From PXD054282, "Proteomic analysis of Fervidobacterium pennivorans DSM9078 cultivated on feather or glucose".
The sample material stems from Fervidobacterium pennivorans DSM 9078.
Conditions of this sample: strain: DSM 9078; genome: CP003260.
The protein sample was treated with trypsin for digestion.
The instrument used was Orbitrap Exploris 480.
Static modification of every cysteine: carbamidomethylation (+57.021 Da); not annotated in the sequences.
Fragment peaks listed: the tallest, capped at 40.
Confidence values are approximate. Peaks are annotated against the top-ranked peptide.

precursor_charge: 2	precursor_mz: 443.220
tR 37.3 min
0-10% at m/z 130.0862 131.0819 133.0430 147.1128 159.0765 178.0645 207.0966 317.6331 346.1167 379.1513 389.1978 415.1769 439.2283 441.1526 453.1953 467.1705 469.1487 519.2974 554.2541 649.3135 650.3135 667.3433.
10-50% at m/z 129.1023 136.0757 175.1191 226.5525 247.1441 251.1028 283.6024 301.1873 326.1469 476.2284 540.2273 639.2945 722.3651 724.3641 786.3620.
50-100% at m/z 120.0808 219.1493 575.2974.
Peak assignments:
* 175.1191 = y1 +R
* 453.1953 = y3 +M(ox)M
* 540.2273 = y4 +S
* 639.2945 = y5 +V
* 786.3620 = y6 +F
* 247.1441 = b2 +VF
* 389.1978 = y3-CH4SO
* 476.2284 = y4-CH4SO
* 575.2974 = y5-CH4SO
* 722.3651 = y6-CH4SO
* 219.1493 = a2
* 120.0808 = imm(F)
Leading candidate: VFVSM(ox)MR
ID confidence: 0.55
Could also be: VFVSMM(ox)R 0.45
Same sequence; the site is what is uncertain.
Neutral mass: 884.425 Da